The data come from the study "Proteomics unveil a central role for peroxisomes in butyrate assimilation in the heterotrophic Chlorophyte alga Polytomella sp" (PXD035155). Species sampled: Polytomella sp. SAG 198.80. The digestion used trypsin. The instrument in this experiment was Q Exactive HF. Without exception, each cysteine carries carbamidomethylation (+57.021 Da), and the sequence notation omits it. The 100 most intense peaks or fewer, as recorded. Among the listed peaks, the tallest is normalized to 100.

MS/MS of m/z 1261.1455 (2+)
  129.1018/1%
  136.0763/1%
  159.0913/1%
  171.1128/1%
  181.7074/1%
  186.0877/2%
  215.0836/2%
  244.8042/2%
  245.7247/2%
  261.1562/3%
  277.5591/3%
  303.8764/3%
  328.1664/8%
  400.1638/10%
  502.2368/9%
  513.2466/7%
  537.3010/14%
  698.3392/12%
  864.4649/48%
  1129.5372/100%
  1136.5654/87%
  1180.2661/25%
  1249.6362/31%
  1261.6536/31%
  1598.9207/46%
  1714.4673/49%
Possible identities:
#1 ANMTIANNVTELIGNTPMVYLNK (prob. 90%)
Molecular formula: C109H181N29O35S2 | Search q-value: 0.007 | Source protein: Cysteine synthase (A6XGU9) | Order not shown by the fragments: A1-N2, M3-L12, G14-T16, P17-V19, Y20-L21, N22-K23
Ion assignments:
m/z 261.1562: y2+ +NK
m/z 537.3010: y4+ +YL
m/z 864.4649: y7+ +PMV
m/z 1136.5654: y10+ +GNT
m/z 1249.6362: y11+ +I
m/z 186.0877: b2+ +AN
m/z 129.1018: y1-H2O+
m/z 400.1638: b4-H2O+
m/z 513.2466: b5-H2O+
m/z 698.3392: b7-H2O+
m/z 171.1128: int. IG
m/z 328.1664: int. PMV
m/z 136.0763: immonium Y